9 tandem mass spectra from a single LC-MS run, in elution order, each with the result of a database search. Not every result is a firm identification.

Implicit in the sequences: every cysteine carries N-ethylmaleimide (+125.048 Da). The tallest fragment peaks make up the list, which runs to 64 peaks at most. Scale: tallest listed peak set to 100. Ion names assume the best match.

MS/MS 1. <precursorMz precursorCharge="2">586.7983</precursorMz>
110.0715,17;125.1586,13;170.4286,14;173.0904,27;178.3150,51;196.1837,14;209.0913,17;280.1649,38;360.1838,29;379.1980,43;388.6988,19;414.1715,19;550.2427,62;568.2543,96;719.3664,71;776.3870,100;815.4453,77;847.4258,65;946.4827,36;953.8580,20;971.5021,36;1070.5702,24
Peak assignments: 173.0904 is internal TA | 209.0913 is b2-H2O | 360.1838 is y7(2+) | 379.1980 is b4-H2O | 388.6988 is y8(2+) | 719.3664 is y7 | 776.3870 is y8 | 847.4258 is y9 | 946.4827 is y10
First choice: EPVAGPSTATSR [good]

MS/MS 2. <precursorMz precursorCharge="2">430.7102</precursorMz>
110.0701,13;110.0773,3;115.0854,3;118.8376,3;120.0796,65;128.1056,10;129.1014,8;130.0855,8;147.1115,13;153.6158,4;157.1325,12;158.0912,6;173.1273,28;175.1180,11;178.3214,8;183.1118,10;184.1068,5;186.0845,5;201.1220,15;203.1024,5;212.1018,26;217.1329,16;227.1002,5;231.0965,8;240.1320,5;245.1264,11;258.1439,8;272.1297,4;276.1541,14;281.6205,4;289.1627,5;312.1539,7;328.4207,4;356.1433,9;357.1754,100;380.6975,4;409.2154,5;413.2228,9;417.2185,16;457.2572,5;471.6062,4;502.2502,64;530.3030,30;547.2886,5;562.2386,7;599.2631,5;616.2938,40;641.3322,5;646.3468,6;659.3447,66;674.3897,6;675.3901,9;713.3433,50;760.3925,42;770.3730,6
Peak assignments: 120.0796 is imm F | 129.1014 is y1-H2O | 130.0855 is y1-NH3 | 147.1115 is y1 | 184.1068 is internal PN-CO | 212.1018 is internal PN | 217.1329 is a2 | 227.1002 is internal PE | 245.1264 is b2 | 258.1439 is y2-H2O | 276.1541 is y2 | 356.1433 is internal PEE | 357.1754 is y6(2+) | 502.2502 is y4 | 599.2631 is y5-NH3 | 616.2938 is y5 | 713.3433 is y6
First choice: FPNPEEK [good]

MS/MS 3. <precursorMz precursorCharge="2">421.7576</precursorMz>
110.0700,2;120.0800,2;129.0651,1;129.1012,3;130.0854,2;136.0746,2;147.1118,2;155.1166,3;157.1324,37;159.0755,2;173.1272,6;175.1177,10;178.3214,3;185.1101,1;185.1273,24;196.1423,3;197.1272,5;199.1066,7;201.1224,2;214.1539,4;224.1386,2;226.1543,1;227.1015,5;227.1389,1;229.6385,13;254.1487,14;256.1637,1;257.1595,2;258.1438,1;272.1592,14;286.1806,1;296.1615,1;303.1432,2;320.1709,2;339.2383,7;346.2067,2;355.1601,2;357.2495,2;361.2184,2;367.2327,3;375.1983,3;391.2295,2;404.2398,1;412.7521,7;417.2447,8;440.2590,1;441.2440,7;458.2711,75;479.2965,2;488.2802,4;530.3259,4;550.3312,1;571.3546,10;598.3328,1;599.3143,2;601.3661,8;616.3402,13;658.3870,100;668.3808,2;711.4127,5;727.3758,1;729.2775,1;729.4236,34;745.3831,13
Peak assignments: 157.1324 is a2 | 159.0755 is internal AS | 173.1272 is internal SL-CO | 175.1177 is y1 | 185.1273 is b2 | 201.1224 is internal SL | 229.6385 is y4(2+) | 254.1487 is b3-H2O | 257.1595 is y2-NH3 | 272.1592 is b3 | 286.1806 is y5(2+) | 361.2184 is y3 | 367.2327 is b4-H2O | 412.7521 is parent-H2O(2+) | 440.2590 is y4-H2O | 441.2440 is y4-NH3 | 458.2711 is y4 | 571.3546 is y5 | 658.3870 is y6 | 711.4127 is y7-H2O | 729.4236 is y7
First choice: LASLPSVR [good]

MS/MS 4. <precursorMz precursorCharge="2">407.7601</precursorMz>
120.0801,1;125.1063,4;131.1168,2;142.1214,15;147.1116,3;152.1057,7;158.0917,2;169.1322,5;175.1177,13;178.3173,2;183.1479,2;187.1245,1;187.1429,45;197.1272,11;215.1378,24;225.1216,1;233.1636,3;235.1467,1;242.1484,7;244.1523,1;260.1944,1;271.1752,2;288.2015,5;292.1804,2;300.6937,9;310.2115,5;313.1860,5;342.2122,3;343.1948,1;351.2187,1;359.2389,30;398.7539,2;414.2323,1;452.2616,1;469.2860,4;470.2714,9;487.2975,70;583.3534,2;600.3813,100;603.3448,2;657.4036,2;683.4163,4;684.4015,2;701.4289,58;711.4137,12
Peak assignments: 158.0917 is y1-NH3 | 175.1177 is y1 | 187.1429 is a2 | 197.1272 is b2-H2O | 215.1378 is b2 | 242.1484 is internal IQ | 244.1523 is y4(2+) | 271.1752 is y2-NH3 | 288.2015 is y2 | 292.1804 is y5-NH3(2+) | 300.6937 is y5(2+) | 310.2115 is b3-H2O | 313.1860 is internal IQA | 342.2122 is y3-NH3 | 343.1948 is internal TIQ | 351.2187 is y6(2+) | 359.2389 is y3 | 398.7539 is parent-H2O(2+) | 414.2323 is internal TIQA | 469.2860 is y4-H2O | 470.2714 is y4-NH3 | 487.2975 is y4 | 583.3534 is y5-NH3 | 600.3813 is y5 | 683.4163 is y6-H2O | 684.4015 is y6-NH3 | 701.4289 is y6
First choice: LTIQAIR [good]

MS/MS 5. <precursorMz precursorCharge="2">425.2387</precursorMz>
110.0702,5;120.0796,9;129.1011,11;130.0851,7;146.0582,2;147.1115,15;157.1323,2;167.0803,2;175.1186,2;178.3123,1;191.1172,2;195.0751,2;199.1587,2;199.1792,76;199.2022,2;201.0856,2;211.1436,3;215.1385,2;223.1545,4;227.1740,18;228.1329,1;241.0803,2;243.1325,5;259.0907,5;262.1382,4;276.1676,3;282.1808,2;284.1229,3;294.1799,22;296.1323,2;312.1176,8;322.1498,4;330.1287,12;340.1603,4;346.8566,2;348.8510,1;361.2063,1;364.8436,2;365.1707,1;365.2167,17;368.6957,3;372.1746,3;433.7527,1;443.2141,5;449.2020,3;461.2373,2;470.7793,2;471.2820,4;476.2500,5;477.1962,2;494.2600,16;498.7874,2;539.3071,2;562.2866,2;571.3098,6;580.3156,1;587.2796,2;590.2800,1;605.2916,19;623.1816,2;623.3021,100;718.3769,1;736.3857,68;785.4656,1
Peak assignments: 120.0796 is imm F | 129.1011 is y1-H2O | 130.0851 is y1-NH3 | 147.1115 is y1 | 199.1792 is a2 | 201.0856 is internal EA | 215.1385 is internal LE-CO | 227.1740 is b2 | 241.0803 is internal EE-H2O | 243.1325 is internal LE | 259.0907 is internal EE | 276.1676 is y2-H2O | 294.1799 is y2 | 312.1176 is internal EEA-H2O | 330.1287 is internal EEA | 365.2167 is y3 | 368.6957 is y6(2+) | 372.1746 is internal LEE | 443.2141 is internal LEEA | 476.2500 is y4-H2O | 477.1962 is internal EEAF | 494.2600 is y4 | 605.2916 is y5-H2O | 623.3021 is y5 | 718.3769 is y6-H2O | 736.3857 is y6
First choice: LLEEAFK [good]

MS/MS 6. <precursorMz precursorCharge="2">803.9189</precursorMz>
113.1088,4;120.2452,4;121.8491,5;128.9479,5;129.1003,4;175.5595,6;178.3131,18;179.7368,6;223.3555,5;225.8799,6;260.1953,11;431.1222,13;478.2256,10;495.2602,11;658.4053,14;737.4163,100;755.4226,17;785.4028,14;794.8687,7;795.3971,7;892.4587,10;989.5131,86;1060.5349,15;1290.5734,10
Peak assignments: 495.2602 is y10(2+) | 795.3971 is y8 | 892.4587 is y9 | 989.5131 is y10 | 1060.5349 is y11
First choice: ASLQFAPPPAGPNSPR [good]

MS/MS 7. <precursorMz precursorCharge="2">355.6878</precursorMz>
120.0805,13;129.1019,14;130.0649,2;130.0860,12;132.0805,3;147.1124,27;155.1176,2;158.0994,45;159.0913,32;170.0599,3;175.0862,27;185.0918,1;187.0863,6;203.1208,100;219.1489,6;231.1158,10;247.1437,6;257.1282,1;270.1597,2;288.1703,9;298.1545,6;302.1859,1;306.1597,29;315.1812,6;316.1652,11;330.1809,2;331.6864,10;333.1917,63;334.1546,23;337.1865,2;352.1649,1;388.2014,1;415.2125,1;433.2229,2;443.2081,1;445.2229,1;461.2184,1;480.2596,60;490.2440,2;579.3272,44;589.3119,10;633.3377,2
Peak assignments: none made
First choice: no confident match

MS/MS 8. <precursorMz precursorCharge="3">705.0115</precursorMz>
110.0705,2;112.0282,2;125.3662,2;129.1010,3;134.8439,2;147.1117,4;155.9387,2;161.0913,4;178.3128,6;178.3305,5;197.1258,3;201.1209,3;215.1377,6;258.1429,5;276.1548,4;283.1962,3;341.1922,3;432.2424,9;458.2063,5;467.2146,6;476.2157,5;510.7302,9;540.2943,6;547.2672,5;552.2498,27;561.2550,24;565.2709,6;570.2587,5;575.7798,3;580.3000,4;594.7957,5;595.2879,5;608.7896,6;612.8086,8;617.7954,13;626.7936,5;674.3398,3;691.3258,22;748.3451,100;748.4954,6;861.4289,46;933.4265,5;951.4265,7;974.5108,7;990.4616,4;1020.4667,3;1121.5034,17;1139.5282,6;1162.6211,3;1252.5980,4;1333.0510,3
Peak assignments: 110.0705 is imm H | 129.1010 is y1-H2O | 147.1117 is y1 | 161.0913 is a2 | 197.1258 is internal TL-H2O | 215.1377 is internal TL | 258.1429 is a3 | 276.1548 is y2 | 432.2424 is y4 | 467.2146 is b10-H2O(2+) | 476.2157 is b10(2+) | 510.7302 is b11-H2O(2+) | 547.2672 is y5 | 561.2550 is b12-H2O(2+) | 565.2709 is b6 | 570.2587 is b12(2+) | 617.7954 is b13-H2O(2+) | 626.7936 is b13(2+) | 674.3398 is b14-H2O(2+) | 691.3258 is y7 | 748.3451 is y8 | 861.4289 is y9 | 933.4265 is b10-H2O | 951.4265 is b10 | 974.5108 is y10 | 1020.4667 is b11-H2O | 1121.5034 is b12-H2O | 1139.5282 is b12 | 1252.5980 is b13
First choice: TSPAHAPASMSTLLGGSDGVEK [good]

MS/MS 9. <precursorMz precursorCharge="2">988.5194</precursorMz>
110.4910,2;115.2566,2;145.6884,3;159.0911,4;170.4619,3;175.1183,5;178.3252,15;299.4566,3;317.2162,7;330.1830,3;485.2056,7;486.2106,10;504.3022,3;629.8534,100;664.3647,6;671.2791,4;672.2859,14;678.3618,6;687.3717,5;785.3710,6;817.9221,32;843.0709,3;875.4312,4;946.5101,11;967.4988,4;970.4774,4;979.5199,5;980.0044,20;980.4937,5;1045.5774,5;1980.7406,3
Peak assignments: none made
First choice: unidentified

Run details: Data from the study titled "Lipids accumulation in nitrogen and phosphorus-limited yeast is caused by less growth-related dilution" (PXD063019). Species listed for the study: Yarrowia lipolytica and Rhodotorula toruloides. Conditions of this sample: strain: IFO0880; material: cells; method: label-free data-dependent acquisition, Orbitrap Fusion Lumos. Proteolysis was carried out with trypsin. MS2 fragmentation method: HCD.